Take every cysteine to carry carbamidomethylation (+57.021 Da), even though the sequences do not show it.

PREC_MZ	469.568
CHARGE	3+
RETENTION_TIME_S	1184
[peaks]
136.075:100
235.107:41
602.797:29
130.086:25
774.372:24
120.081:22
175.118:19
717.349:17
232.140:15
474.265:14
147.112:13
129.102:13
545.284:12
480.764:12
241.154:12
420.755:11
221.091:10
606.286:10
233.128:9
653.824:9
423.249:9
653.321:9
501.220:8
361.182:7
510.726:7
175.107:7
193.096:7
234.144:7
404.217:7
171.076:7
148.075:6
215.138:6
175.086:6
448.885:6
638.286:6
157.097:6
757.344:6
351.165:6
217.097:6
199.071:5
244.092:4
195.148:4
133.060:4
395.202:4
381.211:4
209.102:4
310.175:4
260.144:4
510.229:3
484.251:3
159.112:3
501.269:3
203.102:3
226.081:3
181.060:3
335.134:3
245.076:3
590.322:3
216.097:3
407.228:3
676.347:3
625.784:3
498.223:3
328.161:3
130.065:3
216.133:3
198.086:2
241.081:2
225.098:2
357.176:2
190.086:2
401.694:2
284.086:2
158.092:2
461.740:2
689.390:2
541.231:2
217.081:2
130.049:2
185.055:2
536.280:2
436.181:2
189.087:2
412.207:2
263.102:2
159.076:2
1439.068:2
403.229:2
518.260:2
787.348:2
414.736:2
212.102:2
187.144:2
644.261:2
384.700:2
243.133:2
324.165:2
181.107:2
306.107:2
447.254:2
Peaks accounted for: 175.118 = y(1) +R, 590.322 = y(5), 689.390 = y(6) +V, 423.249 = y(7)²⁺ +R, 480.764 = y(8)²⁺ +D, 545.284 = y(9)²⁺ +E, 602.797 = y(10)²⁺ +D, 653.321 = y(11)²⁺ +T, 203.102 = b(2) +TT, 158.092 = y(1)-NH3, 414.736 = y(7)-NH3²⁺, 536.280 = y(9)-H2O²⁺, 175.107 = a(2), 653.824 = y(11)²⁺+i
Likeliest peptide: TTDEDRVNSTLR - very strong
Formula: C55H95N19O24 | Calculated monoisotopic mass: 1405.6797 Da | Cleavages seen: 8 of 11 | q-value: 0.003 | From protein: 1,3-beta-glucan synthase component GSC2 (GSC2, P40989) | Position in protein: 1609-1620 | Neutral mass: 1405.682 Da | Order taken from the database: N8-L11
Probably co-isolated: YGNELEGR [z=2] - 221.091 = b(2), 232.140 = y(2), 335.134 = b(3), 361.182 = y(3), 474.265 = y(4), 717.349 = y(6), 774.372 = y(7)

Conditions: The sample under study is from Saccharomyces cerevisiae. Conditions of this sample: strain: BY4742 derivative; material: purified oligosaccharyltransferase complex; genotype: OST3 complex only (ost6 deletion, OST3 overexpression, OST4-1D4 tag); extract: tryptic peptides, EndoH deglycosylated. Digested with trypsin. MS/MS on Q Exactive, fragmentation by HCD.